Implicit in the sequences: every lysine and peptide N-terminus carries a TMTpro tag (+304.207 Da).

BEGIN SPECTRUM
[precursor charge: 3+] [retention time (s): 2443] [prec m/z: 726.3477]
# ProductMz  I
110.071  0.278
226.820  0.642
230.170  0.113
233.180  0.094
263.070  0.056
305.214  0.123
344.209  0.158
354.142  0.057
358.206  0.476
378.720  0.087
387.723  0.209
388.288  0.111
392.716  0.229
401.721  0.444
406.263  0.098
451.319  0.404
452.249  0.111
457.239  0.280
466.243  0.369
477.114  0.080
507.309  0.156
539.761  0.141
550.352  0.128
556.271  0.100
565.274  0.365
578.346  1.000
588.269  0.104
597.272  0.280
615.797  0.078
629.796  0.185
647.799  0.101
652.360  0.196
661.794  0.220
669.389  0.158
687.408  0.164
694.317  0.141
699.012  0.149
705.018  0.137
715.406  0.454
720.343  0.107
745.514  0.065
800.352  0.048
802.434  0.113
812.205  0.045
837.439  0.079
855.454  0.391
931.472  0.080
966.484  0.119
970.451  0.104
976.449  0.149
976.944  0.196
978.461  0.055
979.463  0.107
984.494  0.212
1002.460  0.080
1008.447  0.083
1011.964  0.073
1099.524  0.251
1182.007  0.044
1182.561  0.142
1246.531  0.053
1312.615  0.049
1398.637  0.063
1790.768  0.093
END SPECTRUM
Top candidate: TTAHSEM(+15.99)DEEGW(+31.99)K (0.90)
Modifications: oxidation on M7 and dioxidation on W12; Calculated mass: 2176.0240 Da; Precursor mass error: -1.2 ppm; Explained intensity: 66%; Bond coverage: 11 of 12; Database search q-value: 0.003; Source protein: Methyl-accepting chemotaxis protein (mcp, Q6MNZ1); Position in protein: 620-632; Observed mass: 2176.021 Da; Residues the ladder does not order: E10-G11
What each peak is: 110.071 immonium H, 263.070 int M(+15.99)D, 305.214 whole tag, 354.142 int HSE, 358.206 b4(2+), 392.716 b5-18(2+), 401.721 b5(2+), 406.263 b1, 451.319 y1, 457.239 b6-18(2+), 466.243 b6(2+), 507.309 b2, 539.761 b7(2+), 550.352 a3, 578.346 b3, 588.269 b8-18(2+), 597.272 b8(2+), 652.360 y2-17, 661.794 b9(2+), 669.389 y2, 687.408 a4, 705.018 precursor-64(3+), 715.406 b4, 720.343 precursor-18(3+), 800.352 y10(2+), 802.434 b5, 837.439 y4-18, 855.454 y4, 931.472 b6, 966.484 y5-18, 984.494 y5, 1099.524 y6, 1182.561 y7-64, 1398.637 y9-64

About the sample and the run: The digest was prepared with trypsin. Source instrument: Orbitrap Fusion Lumos.